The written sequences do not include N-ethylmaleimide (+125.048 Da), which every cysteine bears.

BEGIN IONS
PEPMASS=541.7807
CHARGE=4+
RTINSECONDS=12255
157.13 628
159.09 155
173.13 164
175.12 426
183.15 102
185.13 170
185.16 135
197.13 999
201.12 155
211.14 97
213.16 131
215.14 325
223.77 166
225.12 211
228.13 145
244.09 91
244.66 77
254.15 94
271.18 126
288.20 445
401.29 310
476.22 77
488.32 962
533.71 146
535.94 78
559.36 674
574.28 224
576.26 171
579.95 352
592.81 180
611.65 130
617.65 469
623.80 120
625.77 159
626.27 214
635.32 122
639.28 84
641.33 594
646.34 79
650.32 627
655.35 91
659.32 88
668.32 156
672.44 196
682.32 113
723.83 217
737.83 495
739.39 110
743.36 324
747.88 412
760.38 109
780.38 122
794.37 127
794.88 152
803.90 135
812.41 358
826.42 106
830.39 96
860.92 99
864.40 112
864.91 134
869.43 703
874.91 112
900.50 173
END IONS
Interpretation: ELALNEWRHDCLASLLR (confident)
Mods: only the fixed ones
Molecular formula: C95H150N28O28S
Precursor error: +1.9 ppm
Matched intensity: 62%
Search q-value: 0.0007
Order not fixed by the main ion series: E1-L2, W7-D10
Assigned peaks:
internal LA-CO: 157.13
Imm-W: 159.09
internal SL-CO: 173.13
y1: 175.12
internal LA: 185.13
internal SL: 201.12
a2: 215.14
b2-H2O: 225.12
internal LN: 228.13
internal NE: 244.09
y4²⁺: 244.66
y2-NH3: 271.18
y2: 288.20
y3: 401.29
y4: 488.32
y5: 559.36
y13³⁺: 579.95
y14³⁺: 617.65
b10-H2O²⁺: 623.80
y15³⁺: 641.33
y10-NH3²⁺: 646.34
y6: 672.44
b11-H2O²⁺: 737.83
y11²⁺: 747.88
b12-H2O²⁺: 794.37
b12-H2O²⁺ isotope: 794.88
y12²⁺: 812.41
b13-NH3²⁺: 830.39
y13-NH3²⁺: 860.92
y13²⁺: 869.43
y7: 900.50

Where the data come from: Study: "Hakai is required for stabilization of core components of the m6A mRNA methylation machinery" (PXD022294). This sample is of Drosophila melanogaster origin. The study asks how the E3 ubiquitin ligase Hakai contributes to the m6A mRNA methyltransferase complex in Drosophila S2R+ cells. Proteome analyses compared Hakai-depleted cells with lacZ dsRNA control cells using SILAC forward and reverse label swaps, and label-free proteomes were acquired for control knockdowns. Recorded for this sample: strain: S2R+; material: cells; genotype: control knockdown (lacZ dsRNA). Proteins were cut into peptides with trypsin. MS2 spectra: HCD, acquired on Q Exactive Plus.